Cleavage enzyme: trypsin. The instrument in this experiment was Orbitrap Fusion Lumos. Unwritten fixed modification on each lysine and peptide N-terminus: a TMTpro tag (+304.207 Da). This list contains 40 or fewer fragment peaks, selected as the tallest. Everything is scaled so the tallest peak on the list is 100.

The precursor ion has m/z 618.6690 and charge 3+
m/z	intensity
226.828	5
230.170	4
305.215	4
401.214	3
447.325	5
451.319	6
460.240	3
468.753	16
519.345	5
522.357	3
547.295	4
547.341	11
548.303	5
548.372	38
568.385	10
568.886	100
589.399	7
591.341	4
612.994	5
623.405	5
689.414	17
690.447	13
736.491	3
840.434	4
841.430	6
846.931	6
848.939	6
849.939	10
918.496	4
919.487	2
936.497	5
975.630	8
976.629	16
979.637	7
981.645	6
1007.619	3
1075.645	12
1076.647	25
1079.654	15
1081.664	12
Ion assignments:
y3	401.214
y7	936.497
y7^2	468.753
b2	519.345
b5	918.496
b11^2	840.434
y7-NH3^2	460.240
parent-NH3^3	612.994
whole tag	305.215
Proposed peptide: ITHFDHERIPER, probability 0.90
Mods: only the fixed ones
Monoisotopic mass: 1852.9869 Da
Precursor mass error: -0.9 ppm
Intensity explained: 11%
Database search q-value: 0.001
Measured neutral mass: 1852.985 Da
Order not fixed by the main ion series: I1-T2, H3-D5, H6-I9, P10-E11